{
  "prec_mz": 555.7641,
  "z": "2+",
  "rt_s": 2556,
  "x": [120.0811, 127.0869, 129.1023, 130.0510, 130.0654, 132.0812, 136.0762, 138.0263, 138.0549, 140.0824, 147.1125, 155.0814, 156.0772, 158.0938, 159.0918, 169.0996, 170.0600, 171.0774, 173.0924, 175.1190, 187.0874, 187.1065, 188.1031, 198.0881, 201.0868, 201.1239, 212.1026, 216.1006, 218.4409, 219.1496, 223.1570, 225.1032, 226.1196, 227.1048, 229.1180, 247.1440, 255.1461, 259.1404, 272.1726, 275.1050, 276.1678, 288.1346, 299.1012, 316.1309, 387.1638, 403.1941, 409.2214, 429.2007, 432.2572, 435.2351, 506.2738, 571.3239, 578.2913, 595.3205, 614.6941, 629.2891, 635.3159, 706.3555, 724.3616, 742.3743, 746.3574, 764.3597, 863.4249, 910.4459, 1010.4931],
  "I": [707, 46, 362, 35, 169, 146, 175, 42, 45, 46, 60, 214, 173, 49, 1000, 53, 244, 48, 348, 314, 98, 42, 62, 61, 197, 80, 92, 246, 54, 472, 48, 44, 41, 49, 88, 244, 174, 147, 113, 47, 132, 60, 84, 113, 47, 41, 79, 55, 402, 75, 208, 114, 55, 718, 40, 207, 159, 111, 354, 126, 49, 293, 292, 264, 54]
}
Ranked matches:
  AEWEYGVTR (confidence 0.99)
Matched intensity: 40% | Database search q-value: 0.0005 | Cleavage: one end was not made by the enzyme | Order not shown by the fragments: A1-E2, G6-V7
Marked peaks:
m/z 175.12: y1+ +R
m/z 276.17: y2+ +T
m/z 432.26: y4+ +GV
m/z 595.32: y5+ +Y
m/z 724.36: y6+ +E
m/z 910.45: y7+ +W
m/z 201.09: b2+ +AE
m/z 387.16: b3+ +W
m/z 158.09: y1-NH3+
m/z 259.14: y2-NH3+
m/z 578.29: y5-NH3+
m/z 706.36: y6-H2O+
m/z 173.09: a2+
m/z 136.08: Y immonium
m/z 159.09: W immonium

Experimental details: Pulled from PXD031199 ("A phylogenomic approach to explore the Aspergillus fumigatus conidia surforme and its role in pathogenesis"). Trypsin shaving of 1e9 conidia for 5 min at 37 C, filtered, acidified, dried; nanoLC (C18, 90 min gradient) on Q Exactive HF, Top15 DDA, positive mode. The sample: material: conidial surface peptides (trypsin shaving); medium: potato dextrose agar. Enzyme: trypsin. The mass spectrometer used for acquisition was Q Exactive HF.